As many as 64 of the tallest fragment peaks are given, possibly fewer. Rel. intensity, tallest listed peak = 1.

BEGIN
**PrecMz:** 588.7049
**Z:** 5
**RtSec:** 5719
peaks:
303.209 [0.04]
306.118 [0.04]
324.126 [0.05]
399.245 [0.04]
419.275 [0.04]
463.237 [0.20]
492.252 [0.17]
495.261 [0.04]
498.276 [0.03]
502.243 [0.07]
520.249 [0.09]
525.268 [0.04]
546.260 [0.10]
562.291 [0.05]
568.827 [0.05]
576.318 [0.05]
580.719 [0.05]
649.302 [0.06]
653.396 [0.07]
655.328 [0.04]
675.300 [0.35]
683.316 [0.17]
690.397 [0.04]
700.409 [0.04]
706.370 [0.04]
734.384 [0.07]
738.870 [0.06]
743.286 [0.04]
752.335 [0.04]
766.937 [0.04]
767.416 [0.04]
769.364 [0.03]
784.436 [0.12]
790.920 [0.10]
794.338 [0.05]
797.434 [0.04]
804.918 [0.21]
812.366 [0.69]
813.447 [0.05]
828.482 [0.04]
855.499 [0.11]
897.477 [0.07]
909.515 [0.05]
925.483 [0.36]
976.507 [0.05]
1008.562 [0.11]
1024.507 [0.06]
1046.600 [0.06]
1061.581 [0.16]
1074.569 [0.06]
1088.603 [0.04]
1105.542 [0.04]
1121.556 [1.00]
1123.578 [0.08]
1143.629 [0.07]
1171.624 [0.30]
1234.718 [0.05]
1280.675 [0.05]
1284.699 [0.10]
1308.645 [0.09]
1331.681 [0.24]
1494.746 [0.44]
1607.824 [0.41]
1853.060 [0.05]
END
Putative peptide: EGHPVYPQ[Deamidated]LRPGYIPIPVLHEGAENR
Confidence: very weak, 25%
Runners-up: EGHPVYPQLRPGYIPIPVLHEGAENR with an M+1 precursor (very weak, 5%)
Neutral mass: 2938.488 Da
Fragment ions for the leading candidate: 1121.56 -> y10 | 812.37 -> y7 | 1607.82 -> y14 | 675.30 -> y6 | 1331.68 -> y12 | 804.92 -> b14²⁺ | 463.24 -> y8²⁺ | 492.25 -> a5 | 683.32 -> b6 | 546.26 -> y5 | 520.25 -> b5 | 502.24 -> b5-H2O | 1024.51 -> y9 | 324.13 -> b3 | 794.34 -> y7-H2O | 306.12 -> b3-H2O

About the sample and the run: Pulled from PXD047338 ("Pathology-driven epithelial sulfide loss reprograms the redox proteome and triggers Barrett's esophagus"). Sample: Homo sapiens. Recorded for this sample: material: esophageal biopsy. Cleavage enzyme: trypsin. Spectra from timsTOF Pro 2.